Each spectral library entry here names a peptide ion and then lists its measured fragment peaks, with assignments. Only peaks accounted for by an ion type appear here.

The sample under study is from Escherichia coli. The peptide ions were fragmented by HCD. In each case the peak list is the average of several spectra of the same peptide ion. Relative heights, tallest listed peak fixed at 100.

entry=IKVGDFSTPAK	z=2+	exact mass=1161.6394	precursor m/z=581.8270
peak	ProductMz	Relative (%)	assignment
1	120.081	5	Imm-F
2	129.103	100	y1-H2O
3	130.087	4	y1-NH3
4	141.103	2	int PA-CO
5	147.113	9	y1
6	169.097	3	int PA
7	201.124	2	y2-NH3
8	218.151	5	y2
9	242.187	11	b2
10	272.125	1	int VGD
11	297.192	2	y3-H2O
12	315.203	35	y3
13	323.245	2	b3-H2O
14	341.254	7	b3
15	416.250	4	y4
16	503.283	3	y5
17	516.772	2	y10-NH3(2+)
18	525.287	8	y10(2+)
19	650.352	7	y6
20	765.384	2	y7
21	822.401	17	y8
22	848.451	3	b8
23	921.471	27	y9
Match confidence: 99%

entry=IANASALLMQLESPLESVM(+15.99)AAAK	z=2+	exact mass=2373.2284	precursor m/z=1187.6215
peak	ProductMz	Relative (%)	assignment
1	218.151	34	y2
2	289.189	25	y3
3	360.224	24	y4
4	507.260	36	y5
5	510.269	20	b6-H2O
6	511.248	24	b6-NH3
7	528.279	41	b6
8	624.338	58	b7-NH3
9	641.362	74	b7
10	693.359	35	y7
11	737.420	57	b8-NH3
12	754.448	77	b8
13	822.415	20	y8
14	885.494	28	b9
15	1013.536	46	b10
16	1032.537	81	y10
17	1033.540	88	y10 iso1
18	1119.567	88	y11
19	1120.575	97	y11 iso1
20	1126.622	28	b11
21	1179.106	66	p-NH3(2+)
22	1184.606	22	y12-CH4SO
23	1231.584	23	y12-NH3
24	1248.615	73	y12
25	1249.619	100	y12 iso1
26	1250.603	31	y12 iso2
27	1255.654	31	b12
28	1342.702	31	b13
29	1361.690	50	y13
30	1489.743	35	y14
31	1620.783	35	y15
Match confidence: 99%

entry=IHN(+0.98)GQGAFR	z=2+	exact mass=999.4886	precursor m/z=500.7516
peak	ProductMz	Relative (%)	assignment
1	120.081	5	Imm-F
2	158.092	6	y1-NH3
3	175.119	22	y1
4	223.155	17	a2
5	225.100	1	int HN(+0.98)-CO
6	251.150	44	b2
7	253.093	16	int HN(+0.98)
8	305.160	5	y2-NH3
9	322.188	2	y2
10	366.179	3	b3
11	376.198	1	y3-NH3
12	393.225	1	y3
13	433.219	2	y4-NH3
14	444.210	47	y8(2+)
15	450.247	5	y4
16	491.750	1	p-H2O(2+)
17	561.281	1	y5-NH3
18	578.304	2	y5
19	618.302	3	y6-NH3
20	635.326	56	y6
21	661.309	3	b7-H2O
22	733.332	16	y7-NH3
23	750.353	100	y7
24	887.417	4	y8
Match confidence: 99%

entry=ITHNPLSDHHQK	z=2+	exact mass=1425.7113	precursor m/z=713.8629
peak	ProductMz	Relative (%)	assignment
1	110.072	100	Imm-H
2	129.103	16	y1-H2O
3	130.087	7	y1-NH3
4	147.114	18	y1
5	187.145	6	a2
6	257.161	15	y2-H2O
7	258.145	15	y2-NH3
8	275.172	9	y2
9	334.188	23	b3-H2O
10	340.125	32	int SDH
11	352.198	28	b3
12	353.158	13	int THN
13	403.184	4	int HHQ
14	412.230	28	y3
15	438.247	8	a4
16	466.242	13	b4
17	549.290	22	y4
18	550.261	13	int PLSDH
19	687.322	15	int PLSDHH
20	751.352	9	y6
21	864.435	5	y7
22	943.472	8	y8-H2O
23	961.485	39	y8
24	1075.528	13	y9
Match confidence: 99%